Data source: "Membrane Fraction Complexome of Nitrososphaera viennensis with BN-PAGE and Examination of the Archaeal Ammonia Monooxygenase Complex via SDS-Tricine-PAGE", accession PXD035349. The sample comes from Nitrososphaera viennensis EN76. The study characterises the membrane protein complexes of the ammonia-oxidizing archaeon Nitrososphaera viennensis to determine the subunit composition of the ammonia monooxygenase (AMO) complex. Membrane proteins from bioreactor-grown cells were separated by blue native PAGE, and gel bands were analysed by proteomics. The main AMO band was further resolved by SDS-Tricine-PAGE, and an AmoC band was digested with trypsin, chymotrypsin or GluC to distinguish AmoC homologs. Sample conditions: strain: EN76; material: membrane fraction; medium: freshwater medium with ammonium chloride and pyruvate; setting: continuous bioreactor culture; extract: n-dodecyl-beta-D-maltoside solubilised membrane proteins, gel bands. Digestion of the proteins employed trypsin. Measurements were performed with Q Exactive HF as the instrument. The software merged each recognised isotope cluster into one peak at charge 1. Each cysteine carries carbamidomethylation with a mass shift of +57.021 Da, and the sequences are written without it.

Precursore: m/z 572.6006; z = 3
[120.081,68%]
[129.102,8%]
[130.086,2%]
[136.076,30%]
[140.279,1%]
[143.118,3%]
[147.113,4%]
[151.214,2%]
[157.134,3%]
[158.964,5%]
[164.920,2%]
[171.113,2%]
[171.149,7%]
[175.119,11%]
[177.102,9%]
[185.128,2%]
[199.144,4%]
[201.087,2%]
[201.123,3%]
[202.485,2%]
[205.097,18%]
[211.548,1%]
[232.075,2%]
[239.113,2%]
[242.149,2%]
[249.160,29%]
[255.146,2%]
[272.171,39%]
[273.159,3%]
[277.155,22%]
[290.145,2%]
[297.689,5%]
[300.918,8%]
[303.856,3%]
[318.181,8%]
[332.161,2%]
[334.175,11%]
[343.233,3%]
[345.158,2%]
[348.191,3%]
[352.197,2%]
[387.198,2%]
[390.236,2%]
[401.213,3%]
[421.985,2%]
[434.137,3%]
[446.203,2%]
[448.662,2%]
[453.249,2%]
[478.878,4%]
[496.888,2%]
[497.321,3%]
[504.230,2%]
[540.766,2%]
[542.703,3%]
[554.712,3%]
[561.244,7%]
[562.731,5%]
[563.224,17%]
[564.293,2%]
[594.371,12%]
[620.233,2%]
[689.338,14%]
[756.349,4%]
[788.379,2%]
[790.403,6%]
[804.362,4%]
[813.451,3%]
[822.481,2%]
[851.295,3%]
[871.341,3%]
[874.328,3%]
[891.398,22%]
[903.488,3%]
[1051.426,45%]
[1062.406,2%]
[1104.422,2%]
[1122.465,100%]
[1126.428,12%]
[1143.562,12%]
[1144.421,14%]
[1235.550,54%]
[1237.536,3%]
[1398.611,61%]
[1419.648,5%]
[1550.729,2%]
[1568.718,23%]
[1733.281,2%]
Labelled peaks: y1 at 175.119, y2 at 272.171, y3 at 401.213, y4 at 561.244, y5 at 689.338, y6 at 804.362, y7 at 891.398, y7^2 at 446.203, y8 at 1051.426, y9 at 1122.465, y10 at 1235.550, y11 at 1398.611, y12^2 at 756.349, y13 at 1568.718, b2 at 205.097, b3 at 318.181, y2-NH3 at 255.146, a2 at 177.102, GI-CO internal at 143.118, IA-CO internal at 157.134, GI internal at 171.113, IA internal at 185.128, AC internal at 232.075, IY-CO internal at 249.160, IY internal at 277.155, GIY internal at 334.175, IAC internal at 345.158, YIA internal at 348.191, IYI internal at 390.236, ACSD internal at 434.137, immonium F at 120.081, immonium Y at 136.076
Assignment: FGIYIACSDKCEPR - 99%
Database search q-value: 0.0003 | From protein: Uncharacterized protein (NVIE_020090, A0A060HM57) | Residues the ladder does not order: none